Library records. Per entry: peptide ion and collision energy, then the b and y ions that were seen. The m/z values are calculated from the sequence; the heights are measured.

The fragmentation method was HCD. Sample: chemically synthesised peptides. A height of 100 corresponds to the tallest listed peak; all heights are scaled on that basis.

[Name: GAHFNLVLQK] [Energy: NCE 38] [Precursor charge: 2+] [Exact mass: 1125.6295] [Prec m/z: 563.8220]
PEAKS
129.066|18 b2,
147.113|100 y1,
266.125|85 b3,
275.171|36 y2,
388.255|36 y3,
413.193|30 b4,
487.324|11 y4,
499.793|19 y8^2+,
527.236|36 b5,
640.320|82 b6,
739.389|53 b7,
852.473|20 b8,
861.519|16 y7

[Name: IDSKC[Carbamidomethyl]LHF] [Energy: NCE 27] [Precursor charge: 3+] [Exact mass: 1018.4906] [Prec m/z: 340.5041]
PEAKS
166.086|49 y1,
229.118|5 b2,
303.145|100 y2,
352.681|19 y5^2+,
396.197|49 y6^2+,
416.229|7 y3,
453.711|63 y7^2+,
576.260|40 y4,
604.276|7 b5,
704.355|9 y5

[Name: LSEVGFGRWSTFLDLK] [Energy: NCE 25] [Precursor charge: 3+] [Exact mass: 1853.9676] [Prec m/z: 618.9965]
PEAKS
147.113|4 y1,
201.123|30 b2,
260.197|20 y2,
318.192|1 y5^2+,
330.166|20 b3,
368.716|1 y6^2+,
375.224|2 y3,
412.232|1 y7^2+,
423.727|1 b8^2+,
429.234|9 b4,
486.256|2 b5,
488.308|2 y4,
516.767|1 b9^2+,
560.283|1 b10^2+,
583.322|1 y9^2+,
611.833|14 y10^2+,
633.324|1 b6,
635.376|2 y5,
685.367|13 y11^2+,
713.878|100 y12^2+,
736.424|2 y6,
763.412|54 y13^2+,
798.396|3 b14^2+,
823.456|2 y7,
827.933|77 y14^2+,
846.447|1 b8,
871.449|78 y15^2+,
1009.535|1 y8

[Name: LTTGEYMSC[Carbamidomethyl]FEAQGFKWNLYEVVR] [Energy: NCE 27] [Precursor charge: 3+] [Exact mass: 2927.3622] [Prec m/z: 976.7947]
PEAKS
175.119|16 y1,
215.139|22 b2,
373.208|43 b4,
502.298|13 y4,
665.362|11 y5,
705.880|16 y11^2+,
805.428|13 y13^2+,
869.949|8 y14^2+,
892.489|16 y7,
1023.499|29 y16^2+,
1067.015|100 y17^2+,
1078.568|29 y8,
1132.535|54 y18^2+,
1214.043|70 b20^2+,
1214.067|70 y19^2+,
1278.588|14 y20^2+,
1307.099|42 y21^2+,
1357.623|43 y22^2+,
1408.146|9 y23^2+,
1410.753|14 y11

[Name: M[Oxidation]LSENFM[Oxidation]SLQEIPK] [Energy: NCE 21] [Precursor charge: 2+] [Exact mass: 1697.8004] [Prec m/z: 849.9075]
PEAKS
147.113|1 y1,
244.166|100 y2,
261.127|28 b2,
348.159|8 b3,
357.250|15 y3,
477.201|6 b4,
486.292|9 y4,
554.789|1 y9^2+,
591.244|7 b5,
611.810|1 y10^2+,
614.351|12 y5,
676.332|1 y11^2+,
719.848|8 y12^2+,
727.435|3 y6,
738.313|6 b6,
814.467|13 y7,
885.348|4 b7,
961.502|11 y8,
972.380|1 b8,
1085.464|3 b9,
1108.571|8 y9,
1213.523|3 b10,
1222.614|10 y10,
1342.565|6 b11,
1351.656|7 y11,
1438.688|20 y12,
1455.649|22 b12,
1551.772|1 y13

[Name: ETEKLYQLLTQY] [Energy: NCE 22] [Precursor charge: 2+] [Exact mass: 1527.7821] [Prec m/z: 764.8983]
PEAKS
182.081|6 y1,
231.098|3 b2,
310.140|61 y2,
360.140|3 b3,
411.187|89 y3,
446.724|3 b7^2+,
488.235|6 b4,
503.266|23 b8^2+,
524.271|29 y4,
559.808|28 b9^2+,
601.319|67 b5,
610.332|27 b10^2+,
637.356|21 y5,
674.361|21 b11^2+,
700.377|1 y11^2+,
764.383|35 b6,
765.414|50 y6,
892.441|31 b7,
928.477|9 y7,
1005.525|59 b8,
1041.562|3 y8,
1118.609|100 b9,
1169.656|3 y9,
1219.657|50 b10,
1298.699|3 y10,
1347.715|5 b11

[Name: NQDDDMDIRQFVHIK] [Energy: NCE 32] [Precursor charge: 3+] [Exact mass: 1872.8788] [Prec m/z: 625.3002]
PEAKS
147.113|34 y1,
243.109|20 b2,
260.197|28 y2,
397.256|16 y3,
464.280|8 y7^2+,
520.822|100 y8^2+,
578.335|27 y9^2+,
643.856|36 y10^2+,
701.369|36 y11^2+,
758.882|60 y12^2+,
816.396|95 y13^2+